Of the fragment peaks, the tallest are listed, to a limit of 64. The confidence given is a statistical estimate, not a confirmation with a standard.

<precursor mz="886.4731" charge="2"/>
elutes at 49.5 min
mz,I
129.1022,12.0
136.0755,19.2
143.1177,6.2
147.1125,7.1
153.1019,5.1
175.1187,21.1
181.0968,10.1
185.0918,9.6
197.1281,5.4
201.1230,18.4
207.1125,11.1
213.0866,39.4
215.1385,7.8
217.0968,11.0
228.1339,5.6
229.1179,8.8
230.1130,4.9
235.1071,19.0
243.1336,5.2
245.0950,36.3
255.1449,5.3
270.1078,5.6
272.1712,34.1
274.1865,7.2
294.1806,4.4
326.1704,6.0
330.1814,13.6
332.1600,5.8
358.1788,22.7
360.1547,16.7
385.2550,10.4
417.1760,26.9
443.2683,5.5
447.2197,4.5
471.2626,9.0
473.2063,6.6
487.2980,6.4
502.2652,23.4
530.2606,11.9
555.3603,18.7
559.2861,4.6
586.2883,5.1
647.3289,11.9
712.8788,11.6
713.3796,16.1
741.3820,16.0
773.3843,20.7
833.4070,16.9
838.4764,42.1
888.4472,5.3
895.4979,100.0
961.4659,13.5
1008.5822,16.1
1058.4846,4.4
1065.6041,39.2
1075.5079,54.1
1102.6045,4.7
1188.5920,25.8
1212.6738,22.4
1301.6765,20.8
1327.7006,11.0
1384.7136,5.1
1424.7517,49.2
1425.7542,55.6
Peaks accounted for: 895.4979 y9; 1425.7542 y14 M+1; 1424.7517 y14; 838.4764 y8; 213.0866 int. PD; 1065.6041 y11; 272.1712 y2; 417.1760 int. PDFG; 1212.6738 y12; 175.1187 y1; 235.1071 b2; 555.3603 y5; 201.1230 int. SI; 360.1547 int. PDF; 713.3796 y14++ M+1; 1008.5822 y10; 330.1814 b3-H2O; 530.2606 int. PDFGI; 712.8788 y14++; 207.1125 a2; 217.0968 b2-H2O; 1327.7006 y13; 385.2550 y3; 185.0918 int. PD-CO; 326.1704 int. IPD; 228.1339 int. GIG; 255.1449 y2-NH3
Peptide candidates:
1. FSIPDFGIGPGEGIIPR (confidence 99%)
Calculated monoisotopic mass: 1770.9305 Da; Share of listed intensity explained: 59%; Bond coverage: 12 of 16; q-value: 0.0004; Neutral mass: 1770.932 Da; Residues whose order the peaks leave open: F1-S2, P10-E12, G13-I14

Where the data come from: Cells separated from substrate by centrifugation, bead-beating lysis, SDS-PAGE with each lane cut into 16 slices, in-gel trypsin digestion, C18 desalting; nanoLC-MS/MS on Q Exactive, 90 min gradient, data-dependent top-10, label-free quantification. The protease used was trypsin. Instrument: Q Exactive (fragmentation by HCD).